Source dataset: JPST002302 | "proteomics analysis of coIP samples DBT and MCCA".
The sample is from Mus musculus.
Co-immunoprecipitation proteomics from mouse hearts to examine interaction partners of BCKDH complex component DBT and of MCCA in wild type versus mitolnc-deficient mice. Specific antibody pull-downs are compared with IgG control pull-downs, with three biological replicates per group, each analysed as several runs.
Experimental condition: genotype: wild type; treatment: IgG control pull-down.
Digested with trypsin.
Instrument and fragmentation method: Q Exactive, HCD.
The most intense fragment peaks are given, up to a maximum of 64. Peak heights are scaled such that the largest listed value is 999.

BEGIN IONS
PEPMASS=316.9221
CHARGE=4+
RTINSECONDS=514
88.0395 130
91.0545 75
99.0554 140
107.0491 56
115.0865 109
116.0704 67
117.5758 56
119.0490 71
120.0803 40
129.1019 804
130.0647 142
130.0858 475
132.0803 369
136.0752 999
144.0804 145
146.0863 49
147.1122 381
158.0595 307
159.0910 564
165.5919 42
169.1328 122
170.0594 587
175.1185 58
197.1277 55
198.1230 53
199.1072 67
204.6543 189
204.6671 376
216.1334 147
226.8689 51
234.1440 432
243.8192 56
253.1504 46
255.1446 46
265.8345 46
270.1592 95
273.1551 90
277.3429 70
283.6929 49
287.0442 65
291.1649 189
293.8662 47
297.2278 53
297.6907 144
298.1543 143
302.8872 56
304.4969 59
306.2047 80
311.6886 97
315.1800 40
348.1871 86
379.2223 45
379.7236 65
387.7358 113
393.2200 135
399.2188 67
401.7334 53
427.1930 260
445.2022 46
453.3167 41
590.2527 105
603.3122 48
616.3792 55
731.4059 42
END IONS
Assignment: WKKPVYDGGSK - 99%
Formula: C59H89N15O16
Theoretical neutral mass: 1263.6612 Da
Precursor mass error: -1.5 ppm
Matched intensity: 53%
Cleavages seen: 6 of 10
Source protein: Titin (Ttn, A2ASS6)
Protein positions: 26412-26422
Neutral mass: 1263.659 Da
Peaks accounted for: 147.1122 y1; 234.1440 y2; 117.5758 y2²⁺; 291.1649 y3; 146.0863 y3²⁺; 348.1871 y4; 315.1800 b2; 401.7334 b6²⁺; 129.1019 y1-H2O; 130.0858 y1-NH3; 216.1334 y2-H2O; 273.1551 y3-H2O; 165.5919 y4-H2O²⁺; 445.2022 y5-H2O; 298.1543 b2-NH3; 311.6886 b5-NH3²⁺; 393.2200 b6-NH3²⁺; 169.1328 PV-CO internal; 197.1277 PV internal; 453.3167 KKPV internal; 88.0395 imm(D); 136.0752 imm(Y); 159.0910 imm(W)